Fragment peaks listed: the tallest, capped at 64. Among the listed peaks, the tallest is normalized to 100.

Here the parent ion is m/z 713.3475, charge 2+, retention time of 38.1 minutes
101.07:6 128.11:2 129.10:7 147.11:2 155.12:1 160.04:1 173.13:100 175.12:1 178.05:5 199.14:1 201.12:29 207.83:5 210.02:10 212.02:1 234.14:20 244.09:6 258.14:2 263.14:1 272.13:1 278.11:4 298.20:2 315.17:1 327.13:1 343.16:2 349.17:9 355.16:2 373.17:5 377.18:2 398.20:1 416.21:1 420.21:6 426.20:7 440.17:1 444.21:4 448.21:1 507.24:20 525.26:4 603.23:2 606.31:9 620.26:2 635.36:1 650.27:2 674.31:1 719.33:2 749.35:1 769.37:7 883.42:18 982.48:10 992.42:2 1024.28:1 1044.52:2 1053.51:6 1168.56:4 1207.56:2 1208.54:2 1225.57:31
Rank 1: TVGDAVNYVSAN[+0.9840]SK
Confidence in the match: 99%
Molecular formula: C60H96N16O24
Matched intensity: 84%
Bond coverage: 12 of 13
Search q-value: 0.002
Protein match: Acyl carrier protein (acpP, A0A9R0NU02)
Protein positions: 68-81
Species: Amycolatopsis mediterranei
Neutral mass: 1424.680 Da
Peak identities: 147.11 is y_1 | 234.14 is y_2 | 349.17 is y_3 | 420.21 is y_4 | 507.24 is y_5 | 606.31 is y_6 | 769.37 is y_7 | 883.42 is y_8 | 982.48 is y_9 | 1053.51 is y_10 | 1168.56 is y_11 | 1225.57 is y_12 | 201.12 is b_2 | 258.14 is b_3 | 373.17 is b_4 | 444.21 is b_5 | 129.10 is y_1-H2O | 1207.56 is y_12-H2O | 1208.54 is y_12-NH3 | 355.16 is b_4-H2O | 426.20 is b_5-H2O | 525.26 is b_6-H2O | 173.13 is a_2 | 416.21 is a_5 | 244.09 is GDA internal | 263.14 is YV internal | 272.13 is VGD internal | 278.11 is NY internal | 343.16 is VGDA internal | 377.18 is VNY internal

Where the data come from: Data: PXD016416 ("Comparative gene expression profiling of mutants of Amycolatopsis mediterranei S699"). The biological source of the sample is Amycolatopsis mediterranei S699. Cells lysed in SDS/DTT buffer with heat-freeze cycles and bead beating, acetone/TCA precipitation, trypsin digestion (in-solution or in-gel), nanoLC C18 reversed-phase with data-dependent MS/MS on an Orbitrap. Proteolysis: trypsin. Measurements were performed with Q Exactive as the instrument.